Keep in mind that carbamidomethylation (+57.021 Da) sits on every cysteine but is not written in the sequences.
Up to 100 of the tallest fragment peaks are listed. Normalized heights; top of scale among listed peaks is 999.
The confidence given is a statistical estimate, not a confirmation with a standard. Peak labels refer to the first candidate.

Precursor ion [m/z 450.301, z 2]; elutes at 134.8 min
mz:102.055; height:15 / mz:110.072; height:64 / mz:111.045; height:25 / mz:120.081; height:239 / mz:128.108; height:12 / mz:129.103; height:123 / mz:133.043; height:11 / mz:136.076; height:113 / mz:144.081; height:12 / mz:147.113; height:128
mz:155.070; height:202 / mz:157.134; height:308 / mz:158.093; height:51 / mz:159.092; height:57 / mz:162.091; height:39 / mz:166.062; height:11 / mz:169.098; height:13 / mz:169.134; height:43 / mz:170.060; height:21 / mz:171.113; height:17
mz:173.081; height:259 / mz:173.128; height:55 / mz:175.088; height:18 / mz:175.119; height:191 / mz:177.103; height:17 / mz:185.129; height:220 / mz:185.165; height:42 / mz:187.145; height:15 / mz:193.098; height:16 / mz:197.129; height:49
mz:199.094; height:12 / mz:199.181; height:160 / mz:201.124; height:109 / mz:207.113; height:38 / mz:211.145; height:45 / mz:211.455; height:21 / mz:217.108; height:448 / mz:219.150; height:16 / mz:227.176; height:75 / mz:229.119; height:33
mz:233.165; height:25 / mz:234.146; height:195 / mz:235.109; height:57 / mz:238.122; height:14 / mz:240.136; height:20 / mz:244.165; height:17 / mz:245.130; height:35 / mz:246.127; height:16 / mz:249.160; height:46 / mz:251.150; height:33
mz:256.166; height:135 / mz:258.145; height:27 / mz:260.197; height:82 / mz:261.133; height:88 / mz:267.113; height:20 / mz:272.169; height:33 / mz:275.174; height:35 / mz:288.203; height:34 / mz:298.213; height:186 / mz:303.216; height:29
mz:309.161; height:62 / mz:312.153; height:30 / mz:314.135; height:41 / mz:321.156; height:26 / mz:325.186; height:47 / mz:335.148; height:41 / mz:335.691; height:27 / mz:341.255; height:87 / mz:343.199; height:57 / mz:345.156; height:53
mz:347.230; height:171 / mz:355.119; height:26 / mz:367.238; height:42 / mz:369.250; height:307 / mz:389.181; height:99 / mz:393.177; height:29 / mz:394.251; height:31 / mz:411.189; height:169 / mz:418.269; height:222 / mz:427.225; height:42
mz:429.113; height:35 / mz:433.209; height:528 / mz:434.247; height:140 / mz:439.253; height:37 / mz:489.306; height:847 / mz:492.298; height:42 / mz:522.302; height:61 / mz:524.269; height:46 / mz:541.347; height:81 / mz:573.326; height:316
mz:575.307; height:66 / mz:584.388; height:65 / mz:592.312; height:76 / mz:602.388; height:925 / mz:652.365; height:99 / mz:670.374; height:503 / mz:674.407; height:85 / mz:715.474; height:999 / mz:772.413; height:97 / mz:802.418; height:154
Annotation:
ion	m/z
y1 +K	147.113
y2 +S	234.146
y3 +L	347.230
y4 +A	418.269
y5 +A	489.306
y6 +I	602.388
y7 +L	715.474
b2 +AL	185.129
b3 +L	298.213
y1-H2O	129.103
y4-NH3++	201.124
a2	157.134
int(IAA)	256.166
int(AALS)	343.199
int(LIAA)	369.250
Peptide: ALLIAALSK - confident, 99%
Elemental formula: C42H78N10O11
Explained intensity: 44%
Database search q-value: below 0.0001
From protein: Putative transmembrane protein (BN1205_080860, V4ZEN1)
Residues: 64-72
Observed mass: 898.587 Da

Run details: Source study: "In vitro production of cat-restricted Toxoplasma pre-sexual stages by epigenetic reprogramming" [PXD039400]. The study's record names Homo sapiens and Toxoplasma gondii RH. Sample conditions: strain: RH AP2XII-1 mAID / AP2XI-2 mAID; material: infected human foreskin fibroblast cells; genotype: AP2XII-1 and AP2XI-2 conditional double knockdown (auxin-inducible degron); treatment: indole-3-acetic acid (AP2 depletion); time: 48 h; medium: DMEM with 10% fetal bovine serum. The peptides come from proteins digested with trypsin. Which instrument? Q Exactive HF.